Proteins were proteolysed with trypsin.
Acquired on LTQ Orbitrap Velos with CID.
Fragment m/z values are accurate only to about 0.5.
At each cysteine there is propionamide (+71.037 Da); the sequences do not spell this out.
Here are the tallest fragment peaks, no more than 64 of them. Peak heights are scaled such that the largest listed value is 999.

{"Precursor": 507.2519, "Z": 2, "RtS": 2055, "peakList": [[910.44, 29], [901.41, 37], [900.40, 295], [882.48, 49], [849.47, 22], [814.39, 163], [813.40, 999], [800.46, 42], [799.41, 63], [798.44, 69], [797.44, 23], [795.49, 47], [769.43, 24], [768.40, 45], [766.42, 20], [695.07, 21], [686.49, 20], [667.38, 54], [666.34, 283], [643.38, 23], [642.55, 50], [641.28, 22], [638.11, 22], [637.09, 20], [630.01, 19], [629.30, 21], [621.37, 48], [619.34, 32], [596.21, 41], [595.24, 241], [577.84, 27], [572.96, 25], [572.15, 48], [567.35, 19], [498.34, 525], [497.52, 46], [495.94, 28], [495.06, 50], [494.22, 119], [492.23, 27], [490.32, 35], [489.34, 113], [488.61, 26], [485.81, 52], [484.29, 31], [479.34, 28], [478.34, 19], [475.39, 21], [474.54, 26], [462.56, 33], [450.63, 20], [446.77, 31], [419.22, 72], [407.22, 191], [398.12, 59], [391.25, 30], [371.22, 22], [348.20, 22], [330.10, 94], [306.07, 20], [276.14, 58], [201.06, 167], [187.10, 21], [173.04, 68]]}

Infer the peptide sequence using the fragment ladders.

The precursor has m/z 507.2519 and charge 2+, which gives a neutral mass of 1012.489 Da.

With water plus a proton (19.018) as the starting point, the y ladder from the C-terminus reads:
y2 276.14: +257.12 = perhaps A + W, or E + K/Q, or R + T (order unknown)
y3 407.22: +131.08 = M
y4 494.22: +87.00 = S
y5 595.24: +101.02 = T
y6 666.34: +71.10 = A
y7 813.40: +147.06 = F
y8 900.40: +87.00 = S
From the last y ion to the whole peptide (MH+): 113.10 = L/I

b ladder (N-terminus first), start = proton (1.007):
b2 201.06: +200.05 = perhaps A + E, or L/I + S, or T + V (order unknown)
b3 348.20: +147.14 = F
b4 419.22: +71.02 = A

Sequence with mass gaps: LSFATSM(257.12 Da). Leu and Ile weigh the same, so both are written L.

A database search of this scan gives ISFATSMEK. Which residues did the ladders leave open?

EK accounts for the 257.12 gap (calc. 257.138).
The whole peptide comes to 1012.490 Da, against 1012.489 measured.

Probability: 99%
Peak labels:
m/z 276.14: y2
m/z 407.22: y3
m/z 494.22: y4
m/z 595.24: y5
m/z 666.34: y6
m/z 813.40: y7
m/z 900.40: y8
m/z 201.06: b2
m/z 348.20: b3
m/z 419.22: b4
m/z 882.48: y8-H2O
m/z 330.10: b3-H2O
m/z 849.47: b8-H2O
m/z 173.04: a2
m/z 391.25: a4
m/z 492.23: a5
m/z 498.34: parent-H2O++
m/z 495.06: y4 isotope
m/z 596.21: y5 isotope
m/z 667.38: y6 isotope
m/z 814.39: y7 isotope
m/z 901.41: y8 isotope